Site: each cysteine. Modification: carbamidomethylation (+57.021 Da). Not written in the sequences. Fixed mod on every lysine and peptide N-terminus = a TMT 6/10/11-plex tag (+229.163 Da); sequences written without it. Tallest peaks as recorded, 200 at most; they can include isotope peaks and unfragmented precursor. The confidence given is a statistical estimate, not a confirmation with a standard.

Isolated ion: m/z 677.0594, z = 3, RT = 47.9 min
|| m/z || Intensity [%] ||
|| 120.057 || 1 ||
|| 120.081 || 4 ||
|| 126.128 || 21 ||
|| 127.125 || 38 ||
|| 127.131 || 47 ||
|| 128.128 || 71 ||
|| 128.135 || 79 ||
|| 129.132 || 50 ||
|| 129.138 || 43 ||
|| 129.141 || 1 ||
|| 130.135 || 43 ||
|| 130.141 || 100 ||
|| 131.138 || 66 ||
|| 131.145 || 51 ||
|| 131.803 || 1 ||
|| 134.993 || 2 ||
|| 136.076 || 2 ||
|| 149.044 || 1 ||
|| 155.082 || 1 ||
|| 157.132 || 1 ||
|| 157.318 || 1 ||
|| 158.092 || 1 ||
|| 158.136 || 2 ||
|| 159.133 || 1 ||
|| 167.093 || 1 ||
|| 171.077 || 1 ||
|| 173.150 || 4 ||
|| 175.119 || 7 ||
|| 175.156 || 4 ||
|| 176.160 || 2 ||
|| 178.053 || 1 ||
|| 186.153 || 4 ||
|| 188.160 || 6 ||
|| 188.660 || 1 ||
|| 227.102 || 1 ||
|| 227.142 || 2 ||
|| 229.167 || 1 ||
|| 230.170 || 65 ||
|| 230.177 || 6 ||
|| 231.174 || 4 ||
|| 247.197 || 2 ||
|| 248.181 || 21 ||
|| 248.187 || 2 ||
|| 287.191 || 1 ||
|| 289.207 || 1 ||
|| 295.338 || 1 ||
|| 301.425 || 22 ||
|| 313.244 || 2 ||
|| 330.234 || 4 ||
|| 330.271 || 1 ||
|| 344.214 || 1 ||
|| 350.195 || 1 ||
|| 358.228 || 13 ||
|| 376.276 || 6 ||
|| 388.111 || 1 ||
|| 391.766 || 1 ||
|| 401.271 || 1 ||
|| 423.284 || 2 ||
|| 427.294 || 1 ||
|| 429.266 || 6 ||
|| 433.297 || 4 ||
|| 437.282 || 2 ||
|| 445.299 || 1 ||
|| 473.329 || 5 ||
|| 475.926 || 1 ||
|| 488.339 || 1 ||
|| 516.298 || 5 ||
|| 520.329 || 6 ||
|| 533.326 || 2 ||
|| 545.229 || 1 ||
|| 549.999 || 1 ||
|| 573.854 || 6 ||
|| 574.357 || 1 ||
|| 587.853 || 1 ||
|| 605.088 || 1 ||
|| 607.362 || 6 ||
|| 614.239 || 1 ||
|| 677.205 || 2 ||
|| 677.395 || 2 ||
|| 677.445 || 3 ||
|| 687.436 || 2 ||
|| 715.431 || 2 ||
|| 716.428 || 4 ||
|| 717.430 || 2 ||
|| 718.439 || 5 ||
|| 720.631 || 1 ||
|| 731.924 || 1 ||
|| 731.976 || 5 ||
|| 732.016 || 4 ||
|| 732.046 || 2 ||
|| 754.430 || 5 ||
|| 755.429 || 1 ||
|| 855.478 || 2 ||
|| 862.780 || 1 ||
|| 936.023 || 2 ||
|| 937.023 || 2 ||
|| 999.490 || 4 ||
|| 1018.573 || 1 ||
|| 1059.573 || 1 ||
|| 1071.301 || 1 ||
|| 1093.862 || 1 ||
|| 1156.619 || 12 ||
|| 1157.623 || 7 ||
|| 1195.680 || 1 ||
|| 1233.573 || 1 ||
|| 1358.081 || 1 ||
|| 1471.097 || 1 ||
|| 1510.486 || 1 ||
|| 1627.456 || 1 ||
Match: QASKPGFTFSSGK (confidence 99%)
Calculated monoisotopic mass: 2028.1613 Da; Mass error: -2.4 ppm; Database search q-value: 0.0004; Organism: Mus musculus; Neutral mass: 2028.156 Da; Residues whose order the peaks leave open: G6-F7
Ions assigned:
120.081 imm. F
126.128 tag reporter
127.125 tag reporter
127.131 tag reporter
128.128 tag reporter
128.135 tag reporter
129.132 tag reporter
129.138 tag reporter
129.141 tag reporter
130.135 tag reporter
130.141 tag reporter
131.138 tag reporter
131.145 tag reporter
230.170 whole tag
231.174 whole tag isotope
330.234 a1+
358.228 b1+
376.276 y1+
401.271 a2+
429.266 b2+
433.297 y2+
437.282 b4++
516.298 b3+
520.329 y3+
587.853 b7++
607.362 y4+
754.430 y5+
755.429 y5+ isotope
855.478 y6+
1059.573 y8+
1156.619 y9+
1157.623 y9+ isotope

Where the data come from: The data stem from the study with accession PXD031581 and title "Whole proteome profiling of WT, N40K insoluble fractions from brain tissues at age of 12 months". organism=Mus musculus. Recorded for this sample: run type: fraction series; material: hippocampus; time: 12 months of age; extract: RIPA-insoluble fraction (8 M urea, 2% SDS); tmt mix: wild type and N40K transgenic; fraction: 29. Cleaved with trypsin. MS instrument: Q Exactive HF | fragmentation: HCD.